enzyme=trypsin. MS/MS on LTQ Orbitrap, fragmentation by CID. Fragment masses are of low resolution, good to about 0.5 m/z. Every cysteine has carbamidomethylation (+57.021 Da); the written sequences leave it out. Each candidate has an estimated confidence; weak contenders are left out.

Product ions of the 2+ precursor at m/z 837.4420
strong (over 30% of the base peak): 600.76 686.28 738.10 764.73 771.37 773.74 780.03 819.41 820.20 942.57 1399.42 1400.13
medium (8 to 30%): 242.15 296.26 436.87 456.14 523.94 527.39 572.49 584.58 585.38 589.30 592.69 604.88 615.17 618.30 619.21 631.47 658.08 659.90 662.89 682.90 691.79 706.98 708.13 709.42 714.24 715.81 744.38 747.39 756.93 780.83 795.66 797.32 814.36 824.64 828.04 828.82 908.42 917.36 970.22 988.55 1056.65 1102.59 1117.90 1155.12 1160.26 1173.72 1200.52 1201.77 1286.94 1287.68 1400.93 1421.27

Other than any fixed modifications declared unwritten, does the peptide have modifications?
None.

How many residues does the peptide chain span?
Number of residues: 15.

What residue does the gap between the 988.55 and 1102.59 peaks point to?
The interval measures 114.04 and matches asparagine (N), residue mass 114.04.

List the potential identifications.
DAATDEEKKNALIQK
Chance of being right: 0.99

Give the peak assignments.
y(14)++ = 780.03, y(6) = 686.28, b(13) = 1399.42, y(8) = 942.57, y(10)++ = 600.76, b(14)++ = 764.73, y(7) = 814.36, y(13)++ = 744.38, y(10) = 1200.52, b(5)-H2O = 456.14, y(5) = 572.49, b(7)-H2O = 714.24, b(9) = 988.55, y(7)-NH3 = 797.32, b(10) = 1102.59, b(9)-H2O = 970.22

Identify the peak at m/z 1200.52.
The identity of the m/z 1200.52 peak is y(10): the last 10 residues (EEKKNALIQK), charge 1+.

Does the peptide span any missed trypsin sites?
The missed-cleavage count is 2, with no cut after K8 and K9.

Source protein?
Calpain, putative (Tb08.28A12.350, Q57WJ7), residues 407 to 421 (shared; other genes: 1).

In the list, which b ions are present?
b9, b10, b13 and b14.